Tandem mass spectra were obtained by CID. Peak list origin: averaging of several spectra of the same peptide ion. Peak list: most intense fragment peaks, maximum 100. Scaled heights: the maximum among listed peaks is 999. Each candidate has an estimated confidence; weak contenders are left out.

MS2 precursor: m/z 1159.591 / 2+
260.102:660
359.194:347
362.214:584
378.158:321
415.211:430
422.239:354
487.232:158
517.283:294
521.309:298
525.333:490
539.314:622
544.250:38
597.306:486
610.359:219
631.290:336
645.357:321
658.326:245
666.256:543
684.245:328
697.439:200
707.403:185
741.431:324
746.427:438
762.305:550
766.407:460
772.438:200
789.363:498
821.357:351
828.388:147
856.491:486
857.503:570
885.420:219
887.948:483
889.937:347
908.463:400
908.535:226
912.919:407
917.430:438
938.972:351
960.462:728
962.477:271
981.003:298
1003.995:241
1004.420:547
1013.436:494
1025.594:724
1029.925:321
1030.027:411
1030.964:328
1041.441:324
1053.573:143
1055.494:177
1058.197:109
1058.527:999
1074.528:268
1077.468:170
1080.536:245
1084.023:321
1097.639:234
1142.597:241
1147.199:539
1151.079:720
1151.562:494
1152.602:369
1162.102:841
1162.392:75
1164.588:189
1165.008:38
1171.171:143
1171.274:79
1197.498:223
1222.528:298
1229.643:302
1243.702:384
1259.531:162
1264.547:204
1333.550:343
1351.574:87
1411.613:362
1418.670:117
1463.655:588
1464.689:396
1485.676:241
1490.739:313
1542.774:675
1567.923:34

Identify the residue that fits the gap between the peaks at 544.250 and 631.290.
Here the gap is 87.040, a match for serine (S) with its residue mass of 87.032.

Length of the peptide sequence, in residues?
23 residues in total.

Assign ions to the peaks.
b2 at 260.102, b4 at 487.232, b5 at 544.250, b6 at 631.290, y6 at 645.357, y7-NH3 at 741.431, b7 at 762.305, y18(2+) at 887.948, b10 at 1004.420, y10 at 1025.594, y21(2+) at 1030.027, prec-NH3(2+) at 1151.079, prec-NH3(2+) iso1 at 1151.562, b12 at 1222.528, y12 at 1243.702, b14-NH3 at 1333.550, b15 at 1463.655

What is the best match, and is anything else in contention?
VC(+57.02)VQGSMGQGAFAGIPLQLAGTR
Confidence: 99%